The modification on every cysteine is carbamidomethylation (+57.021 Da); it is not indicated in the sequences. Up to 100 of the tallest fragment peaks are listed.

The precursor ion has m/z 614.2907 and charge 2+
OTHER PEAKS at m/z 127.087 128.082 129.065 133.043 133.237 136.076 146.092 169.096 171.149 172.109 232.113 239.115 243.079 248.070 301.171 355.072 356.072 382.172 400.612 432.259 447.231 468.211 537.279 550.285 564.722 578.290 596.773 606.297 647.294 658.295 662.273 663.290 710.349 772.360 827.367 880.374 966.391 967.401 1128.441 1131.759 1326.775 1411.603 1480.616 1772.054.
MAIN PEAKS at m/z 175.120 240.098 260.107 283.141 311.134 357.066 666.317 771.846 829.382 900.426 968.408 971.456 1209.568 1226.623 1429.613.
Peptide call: QQAAYEQAYR, near certain
Molecular formula: C53H78N16O18
Precursor error: -0.9 ppm
Explained intensity: 29%
Source protein: Xylulose kinase (xylB, A0A643IZY3)
Organism: Pseudomonas aeruginosa
Observed mass: 1226.567 Da
Assigned peaks: imm Y (136.076), y1 (175.120), b2-H2O (239.115), b2-NH3 (240.098), b3-NH3 (311.134), b4-NH3 (382.172), y4 (537.279), y5 (666.317), y6 (829.382), y7 (900.426), y8 (971.456)

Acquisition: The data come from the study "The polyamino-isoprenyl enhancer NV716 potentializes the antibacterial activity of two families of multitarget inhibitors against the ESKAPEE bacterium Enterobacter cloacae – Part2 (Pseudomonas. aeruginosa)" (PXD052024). The sample derives from Pseudomonas aeruginosa BWHPSA046. Conditions of this sample: strain: PAO1; material: total cell lysate; extract: streptavidin enrichment of desthiobiotin-clicked proteins. Peptides were produced with trypsin as the protease. Measurements were performed with Q Exactive Plus as the instrument. Fragments with a clear isotope pattern were recalculated as singly charged ions.